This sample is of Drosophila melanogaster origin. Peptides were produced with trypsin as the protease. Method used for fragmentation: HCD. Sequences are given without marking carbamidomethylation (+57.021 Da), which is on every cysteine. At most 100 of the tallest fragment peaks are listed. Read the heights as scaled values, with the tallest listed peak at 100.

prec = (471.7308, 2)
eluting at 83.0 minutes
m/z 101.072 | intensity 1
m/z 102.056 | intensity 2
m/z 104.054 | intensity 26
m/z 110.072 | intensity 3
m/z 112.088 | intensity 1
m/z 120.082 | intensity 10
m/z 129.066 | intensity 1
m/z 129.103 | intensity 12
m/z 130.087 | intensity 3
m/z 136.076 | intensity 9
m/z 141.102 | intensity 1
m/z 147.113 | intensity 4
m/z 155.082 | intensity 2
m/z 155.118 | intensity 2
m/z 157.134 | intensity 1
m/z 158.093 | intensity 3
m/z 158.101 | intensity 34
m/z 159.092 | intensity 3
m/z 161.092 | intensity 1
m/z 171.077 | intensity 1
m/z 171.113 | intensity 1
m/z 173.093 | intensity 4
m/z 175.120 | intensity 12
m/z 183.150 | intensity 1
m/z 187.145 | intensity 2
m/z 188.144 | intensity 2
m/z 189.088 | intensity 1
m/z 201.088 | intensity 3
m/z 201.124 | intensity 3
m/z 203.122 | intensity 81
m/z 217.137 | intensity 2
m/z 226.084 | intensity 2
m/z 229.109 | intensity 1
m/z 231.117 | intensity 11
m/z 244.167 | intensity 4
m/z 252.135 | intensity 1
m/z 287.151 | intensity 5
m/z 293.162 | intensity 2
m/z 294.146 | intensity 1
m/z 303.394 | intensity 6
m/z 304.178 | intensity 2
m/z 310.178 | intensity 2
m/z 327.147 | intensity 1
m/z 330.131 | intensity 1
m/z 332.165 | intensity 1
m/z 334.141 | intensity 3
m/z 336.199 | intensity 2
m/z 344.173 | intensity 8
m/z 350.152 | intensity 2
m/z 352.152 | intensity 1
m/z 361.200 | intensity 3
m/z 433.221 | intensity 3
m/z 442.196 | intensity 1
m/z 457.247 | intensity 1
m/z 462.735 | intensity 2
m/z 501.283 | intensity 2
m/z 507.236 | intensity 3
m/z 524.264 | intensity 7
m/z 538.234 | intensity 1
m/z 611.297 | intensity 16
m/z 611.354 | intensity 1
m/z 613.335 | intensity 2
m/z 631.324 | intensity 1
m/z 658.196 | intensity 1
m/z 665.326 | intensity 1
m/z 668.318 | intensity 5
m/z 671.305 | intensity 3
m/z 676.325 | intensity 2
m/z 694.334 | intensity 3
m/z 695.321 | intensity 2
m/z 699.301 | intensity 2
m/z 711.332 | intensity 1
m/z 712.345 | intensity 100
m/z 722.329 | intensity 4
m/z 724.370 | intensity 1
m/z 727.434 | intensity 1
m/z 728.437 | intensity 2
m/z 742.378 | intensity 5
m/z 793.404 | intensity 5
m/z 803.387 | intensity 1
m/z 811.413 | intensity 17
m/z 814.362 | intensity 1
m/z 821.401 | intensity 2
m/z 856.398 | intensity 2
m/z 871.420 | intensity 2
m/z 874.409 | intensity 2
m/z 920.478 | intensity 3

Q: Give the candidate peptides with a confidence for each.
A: MVTSYWR, probability 99%

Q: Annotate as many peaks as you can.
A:
175.120	y1
361.200	y2
524.264	y3
611.297	y4
712.345	y5
811.413	y6
231.117	b2
332.165	b3
158.093	y1-NH3
344.173	y2-NH3
507.236	y3-NH3
694.334	y5-H2O
695.321	y5-NH3
793.404	y6-H2O
203.122	a2
161.092	int TS-CO
171.077	int TS-H2O
189.088	int TS
201.124	int VT
334.141	int TSY-H2O
350.152	int YW
352.152	int TSY
538.234	int TSYW
104.054	immonium M
112.088	immonium R-NH3
136.076	immonium Y
159.092	immonium W

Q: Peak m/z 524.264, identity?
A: The signal at m/z 524.264 corresponds to y3, namely the last 3 residues (YWR), charge 1+.

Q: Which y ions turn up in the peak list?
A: y1, y2, y3, y4, y5 and y6.

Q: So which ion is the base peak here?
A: That peak, m/z 712.345, is y5: the last 5 residues (TSYWR), charge 1+.

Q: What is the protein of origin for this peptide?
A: Large ribosomal subunit protein bL35m (mRpL35, Q8MS27), residues 143 to 149.